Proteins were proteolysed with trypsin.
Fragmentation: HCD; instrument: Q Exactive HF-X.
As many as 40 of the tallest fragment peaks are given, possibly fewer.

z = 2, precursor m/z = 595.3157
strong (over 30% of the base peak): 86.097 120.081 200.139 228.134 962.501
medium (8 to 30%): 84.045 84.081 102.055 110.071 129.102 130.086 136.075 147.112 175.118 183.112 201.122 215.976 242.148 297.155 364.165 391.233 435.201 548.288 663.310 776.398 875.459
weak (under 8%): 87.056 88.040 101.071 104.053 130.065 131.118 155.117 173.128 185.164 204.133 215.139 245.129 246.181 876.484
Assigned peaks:
| m/z | ion |
|---|---|
| 147.11 | y1 +K |
| 204.13 | y2 +G |
| 364.17 | y3 +C[Carbamidomethyl] |
| 435.20 | y4 +A |
| 548.29 | y5 +L |
| 663.31 | y6 +D |
| 776.40 | y7 +L |
| 875.46 | y8 +V |
| 962.50 | y9 +S |
| 228.13 | b2 +NL |
| 129.10 | y1-H2O |
| 130.09 | y1-NH3 |
| 297.16 | b3-H2O |
| 87.06 | a1 |
| 200.14 | a2 |
| 173.13 | internal LS-CO |
| 183.11 | internal LS-H2O |
| 201.12 | internal LS |
| 84.08 | imm K-NH3 |
| 86.10 | imm L/I |
| 88.04 | imm D |
Leading candidate: NLSVLDLAC[Carbamidomethyl]GK [0.99]
PTMs: carbamidomethylation on C9 | Monoisotopic mass: 1188.6173 Da | Explained intensity: 69% | Bond coverage: 9 of 10 | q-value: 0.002 | Precursor neutral mass: 1188.617 Da | Specificity: one end was not made by the enzyme | Order taken from the database: N1-L2